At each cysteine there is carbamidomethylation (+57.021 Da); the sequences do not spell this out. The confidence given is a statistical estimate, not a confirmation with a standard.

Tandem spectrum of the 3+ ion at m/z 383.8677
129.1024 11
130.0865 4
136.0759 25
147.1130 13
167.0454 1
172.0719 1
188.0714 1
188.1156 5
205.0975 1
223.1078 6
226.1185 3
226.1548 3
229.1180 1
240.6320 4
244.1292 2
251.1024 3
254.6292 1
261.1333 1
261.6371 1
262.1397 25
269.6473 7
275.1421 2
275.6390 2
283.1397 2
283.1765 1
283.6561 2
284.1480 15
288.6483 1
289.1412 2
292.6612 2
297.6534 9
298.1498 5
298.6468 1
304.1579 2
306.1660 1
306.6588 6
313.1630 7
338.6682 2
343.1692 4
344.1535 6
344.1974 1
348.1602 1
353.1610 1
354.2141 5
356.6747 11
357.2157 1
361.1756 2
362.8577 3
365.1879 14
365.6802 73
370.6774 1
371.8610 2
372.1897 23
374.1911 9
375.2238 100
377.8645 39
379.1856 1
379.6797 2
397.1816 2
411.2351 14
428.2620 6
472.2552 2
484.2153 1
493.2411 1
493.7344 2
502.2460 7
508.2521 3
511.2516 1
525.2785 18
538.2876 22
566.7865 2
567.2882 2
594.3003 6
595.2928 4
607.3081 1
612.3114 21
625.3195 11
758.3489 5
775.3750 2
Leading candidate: KPGAGNSYLDK, probability 99%
Mods: none
Intensity explained: 66%
Backbone bonds with an ion: 10 of 10
Order not fixed by the main ion series: none
Identified fragments: y(1)+ = 147.1130; y(2)+ = 262.1397; y(3)+ = 375.2238; y(3)++ = 188.1156; y(4)+ = 538.2876; y(4)++ = 269.6473; y(5)+ = 625.3195; y(5)++ = 313.1630; y(10)++ = 511.2516; b(2)+ = 226.1548; b(3)+ = 283.1765; b(4)+ = 354.2141; b(5)+ = 411.2351; b(6)+ = 525.2785; b(7)+ = 612.3114; b(7)++ = 306.6588; b(8)+ = 775.3750; b(10)++ = 502.2460; y(1)-H2O+ = 129.1024; y(1)-NH3+ = 130.0865; y(2)-H2O+ = 244.1292; y(3)-H2O+ = 357.2157; y(4)-NH3++ = 261.1333; y(5)-H2O+ = 607.3081; y(5)-H2O++ = 304.1579; y(6)-H2O++ = 361.1756; b(6)-NH3+ = 508.2521; b(6)-NH3++ = 254.6292; b(7)-H2O+ = 594.3003; b(7)-H2O++ = 297.6534; b(8)-NH3+ = 758.3489; b(8)-H2O++ = 379.1856; b(8)-NH3++ = 379.6797; b(10)-H2O++ = 493.2411; b(10)-NH3++ = 493.7344; prec-H2O+++ = 377.8645; int. GN = 172.0719; int. SY-CO = 223.1078; int. PGA = 226.1185; int. LD = 229.1180; int. SY = 251.1024; int. PGAG = 283.1397; int. PGAGN = 397.1816; int. PGAGNS = 484.2153; immonium Y = 136.0759

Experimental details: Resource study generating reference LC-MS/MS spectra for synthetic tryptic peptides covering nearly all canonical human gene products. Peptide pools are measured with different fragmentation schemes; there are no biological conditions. Fragmentation technique: HCD. These are synthetic peptides, not a digest.